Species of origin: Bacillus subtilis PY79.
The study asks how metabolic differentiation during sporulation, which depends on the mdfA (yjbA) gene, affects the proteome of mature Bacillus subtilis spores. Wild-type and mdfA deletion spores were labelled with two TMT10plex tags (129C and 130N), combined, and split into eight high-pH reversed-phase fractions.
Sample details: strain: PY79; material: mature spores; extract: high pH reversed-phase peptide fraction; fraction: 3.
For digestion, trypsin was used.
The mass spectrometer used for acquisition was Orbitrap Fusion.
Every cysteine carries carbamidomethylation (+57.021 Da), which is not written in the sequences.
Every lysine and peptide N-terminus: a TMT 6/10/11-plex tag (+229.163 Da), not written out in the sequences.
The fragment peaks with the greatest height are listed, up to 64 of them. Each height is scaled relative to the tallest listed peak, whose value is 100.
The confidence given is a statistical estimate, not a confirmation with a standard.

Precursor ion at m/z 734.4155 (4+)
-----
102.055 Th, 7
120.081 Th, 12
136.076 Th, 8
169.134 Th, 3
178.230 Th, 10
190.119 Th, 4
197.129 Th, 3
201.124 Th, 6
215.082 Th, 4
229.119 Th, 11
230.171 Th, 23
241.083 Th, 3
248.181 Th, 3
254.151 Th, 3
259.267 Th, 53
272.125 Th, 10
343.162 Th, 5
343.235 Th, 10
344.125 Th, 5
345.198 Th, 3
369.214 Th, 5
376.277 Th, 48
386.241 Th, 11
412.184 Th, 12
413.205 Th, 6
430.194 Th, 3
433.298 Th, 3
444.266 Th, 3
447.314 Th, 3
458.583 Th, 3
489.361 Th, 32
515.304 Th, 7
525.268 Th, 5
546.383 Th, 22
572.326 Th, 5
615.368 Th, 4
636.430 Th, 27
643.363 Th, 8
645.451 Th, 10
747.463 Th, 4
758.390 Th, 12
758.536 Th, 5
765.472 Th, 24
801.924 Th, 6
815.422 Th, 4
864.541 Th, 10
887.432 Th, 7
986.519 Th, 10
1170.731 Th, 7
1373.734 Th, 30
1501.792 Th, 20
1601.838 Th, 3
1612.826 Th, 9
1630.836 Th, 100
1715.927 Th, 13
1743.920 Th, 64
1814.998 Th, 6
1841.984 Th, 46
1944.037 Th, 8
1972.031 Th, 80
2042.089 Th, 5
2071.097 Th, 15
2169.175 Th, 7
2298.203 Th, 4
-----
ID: DVAGADEEKQELVEVVEFLK
Reliability: 99%
Modified residues: only the fixed ones | Chemical formula: C123[13C]12H219N26[15N]3O42 | Calculated mass: 2933.6206 Da | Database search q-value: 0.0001 | Organism: Bacillus subtilis | Order taken from the database: E8-K9, V13-E14
Ions assigned: 102.055 = immonium E, 120.081 = immonium F, 201.124 = internal-VE-CO, 229.119 = internal-VE, 230.171 = intact tag, 345.198 = b1+, 376.277 = y1+, 444.266 = b2+, 489.361 = y2+, 515.304 = b3+, 572.326 = b4+, 615.368 = a5+, 636.430 = y3+, 643.363 = b5+, 747.463 = y4-H2O+, 758.390 = b6+, 765.472 = y4+, 864.541 = y5+, 887.432 = b7+, 986.519 = b14++, 1373.734 = b9+, 1501.792 = b10+, 1612.826 = b11-H2O+, 1630.836 = b11+, 1715.927 = a12+, 1743.920 = b12+, 1944.037 = a14+, 1972.031 = b14+, 2071.097 = b15+